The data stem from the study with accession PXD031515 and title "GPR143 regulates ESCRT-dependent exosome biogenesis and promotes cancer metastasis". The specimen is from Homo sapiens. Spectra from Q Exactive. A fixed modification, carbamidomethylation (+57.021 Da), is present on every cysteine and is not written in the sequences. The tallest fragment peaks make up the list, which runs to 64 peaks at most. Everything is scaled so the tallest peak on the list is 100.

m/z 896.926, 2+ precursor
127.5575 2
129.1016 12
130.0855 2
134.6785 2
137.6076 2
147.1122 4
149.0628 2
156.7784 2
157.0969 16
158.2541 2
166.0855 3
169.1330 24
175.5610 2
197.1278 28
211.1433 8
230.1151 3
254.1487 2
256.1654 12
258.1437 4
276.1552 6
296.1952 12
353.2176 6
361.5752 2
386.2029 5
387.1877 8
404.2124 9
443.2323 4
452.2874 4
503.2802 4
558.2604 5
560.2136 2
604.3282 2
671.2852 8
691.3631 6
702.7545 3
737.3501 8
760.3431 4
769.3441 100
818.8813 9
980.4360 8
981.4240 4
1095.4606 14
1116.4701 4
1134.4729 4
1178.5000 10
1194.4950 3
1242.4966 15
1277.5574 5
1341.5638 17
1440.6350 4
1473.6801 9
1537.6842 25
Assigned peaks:
129.1016,a2+
130.0855,y1-NH3+
147.1122,y1+
157.0969,b2+
169.1330,int VP-CO
197.1278,int VP
256.1654,b3+
258.1437,y2-H2O+
276.1552,y2+
296.1952,int VVP
353.2176,b4+
386.2029,y3-H2O+
387.1877,y3-NH3+
404.2124,y3+
443.2323,int PVVM(ox)
452.2874,b5+
503.2802,y4+
558.2604,int PVVM(ox)D
604.3282,y5+
671.2852,y11++
691.3631,y6+
737.3501,y13-CH4SO++
760.3431,y13-H2O++
769.3441,y13++
818.8813,y14++
980.4360,y8+
981.4240,y8+ 13C
1095.4606,y9+
1178.5000,y10-CH4SO+
1242.4966,y10+
1277.5574,y11-CH4SO+
1341.5638,y11+
1440.6350,y12+
1473.6801,y13-CH4SO+
1537.6842,y13+
Suggested sequence: GVVPVVM(ox)DCESTVQEK
Confidence: 0.99
Not ruled out: nothing close
PTMs: oxidation on M7
Elemental formula: C74H125N19O28S2
Intensity explained: 90%
Bonds covered: 13 of 15
Source protein: Condensin-2 complex subunit D3 (NCAPD3, P42695)
Neutral mass: 1791.837 Da